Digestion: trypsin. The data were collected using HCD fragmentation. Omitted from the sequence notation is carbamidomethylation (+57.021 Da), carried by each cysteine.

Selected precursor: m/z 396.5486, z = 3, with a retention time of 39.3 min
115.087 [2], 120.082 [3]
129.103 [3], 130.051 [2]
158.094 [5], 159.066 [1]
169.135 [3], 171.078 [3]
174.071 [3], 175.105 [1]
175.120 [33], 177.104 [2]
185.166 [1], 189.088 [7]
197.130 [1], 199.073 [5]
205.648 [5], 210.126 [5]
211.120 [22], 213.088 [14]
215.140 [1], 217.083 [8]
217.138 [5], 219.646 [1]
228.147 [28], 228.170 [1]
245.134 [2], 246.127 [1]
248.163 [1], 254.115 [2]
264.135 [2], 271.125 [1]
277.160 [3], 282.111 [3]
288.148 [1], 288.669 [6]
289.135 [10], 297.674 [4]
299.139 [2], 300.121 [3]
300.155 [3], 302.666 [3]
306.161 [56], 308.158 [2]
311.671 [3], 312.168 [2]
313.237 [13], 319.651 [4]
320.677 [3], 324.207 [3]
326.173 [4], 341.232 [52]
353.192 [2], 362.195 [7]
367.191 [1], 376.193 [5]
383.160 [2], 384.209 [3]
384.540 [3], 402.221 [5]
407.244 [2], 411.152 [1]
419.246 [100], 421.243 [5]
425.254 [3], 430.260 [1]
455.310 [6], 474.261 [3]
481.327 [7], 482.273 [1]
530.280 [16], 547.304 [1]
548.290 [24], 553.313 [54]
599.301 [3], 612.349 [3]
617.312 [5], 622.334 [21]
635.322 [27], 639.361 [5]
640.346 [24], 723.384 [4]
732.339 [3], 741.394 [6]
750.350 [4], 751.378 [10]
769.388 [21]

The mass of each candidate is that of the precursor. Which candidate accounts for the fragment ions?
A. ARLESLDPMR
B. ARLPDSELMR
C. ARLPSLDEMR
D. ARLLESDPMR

B, that is, ARLPDSELMR.

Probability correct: 99%
Marked peaks:
m/z 158.09: y1-NH3
m/z 175.12: y1
m/z 189.09: internal-SE-CO
m/z 199.07: internal-SE-H2O
m/z 210.13: y3^2
m/z 211.12: b2-NH3
m/z 213.09: internal-PD
m/z 217.08: internal-SE
m/z 217.14: internal-LM-CO
m/z 219.65: b4^2
m/z 228.15: b2
m/z 245.13: internal-LM
m/z 277.16: b5^2
m/z 282.11: internal-PDS-H2O
m/z 289.14: y2-NH3
m/z 300.12: internal-PDS
m/z 306.16: y2
m/z 311.67: b6-H2O^2
m/z 313.24: a3
m/z 320.68: b6^2
m/z 324.21: b3-NH3
m/z 326.17: internal-LPD
m/z 341.23: b3
m/z 376.19: b7-H2O^2
m/z 402.22: y3-NH3
m/z 419.25: y3
m/z 482.27: internal-RLPD
m/z 530.28: y4-H2O
m/z 548.29: y4
m/z 553.31: b5
m/z 612.35: a6
m/z 617.31: y5-H2O
m/z 622.33: b6-H2O
m/z 635.32: y5
m/z 640.35: b6
m/z 732.34: y6-H2O
m/z 741.39: a7
m/z 750.35: y6
m/z 751.38: b7-H2O
m/z 769.39: b7